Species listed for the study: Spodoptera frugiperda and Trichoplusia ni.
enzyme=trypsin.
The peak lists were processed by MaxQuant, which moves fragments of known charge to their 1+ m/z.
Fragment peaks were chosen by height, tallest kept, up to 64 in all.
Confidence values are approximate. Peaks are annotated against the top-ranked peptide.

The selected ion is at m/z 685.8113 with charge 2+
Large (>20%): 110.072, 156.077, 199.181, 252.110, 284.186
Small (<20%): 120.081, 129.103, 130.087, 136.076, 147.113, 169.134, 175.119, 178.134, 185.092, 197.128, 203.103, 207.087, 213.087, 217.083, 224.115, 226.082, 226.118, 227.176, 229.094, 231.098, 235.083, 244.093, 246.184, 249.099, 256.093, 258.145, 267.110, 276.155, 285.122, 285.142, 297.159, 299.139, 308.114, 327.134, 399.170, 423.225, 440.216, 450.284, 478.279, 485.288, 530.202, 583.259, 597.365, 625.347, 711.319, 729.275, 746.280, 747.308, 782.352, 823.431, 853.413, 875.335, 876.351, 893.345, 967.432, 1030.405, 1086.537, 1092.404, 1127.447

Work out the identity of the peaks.
110.072 is H immonium, 120.081 is F immonium, 156.077 is y(1), 199.181 is a(2), 217.083 is internal SE, 224.115 is internal NH-CO, 226.082 is internal NE-H2O, 227.176 is b(2), 244.093 is internal NE, 252.110 is internal NH, 267.110 is y(2)-H2O, 285.122 is y(2), 450.284 is a(4), 478.279 is b(4), 530.202 is y(4), 625.347 is b(5), 746.280 is y(6), 875.335 is y(7)-H2O, 893.345 is y(7), 1030.405 is y(8)

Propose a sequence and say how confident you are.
{"IINHFSEMNEH": 0.99}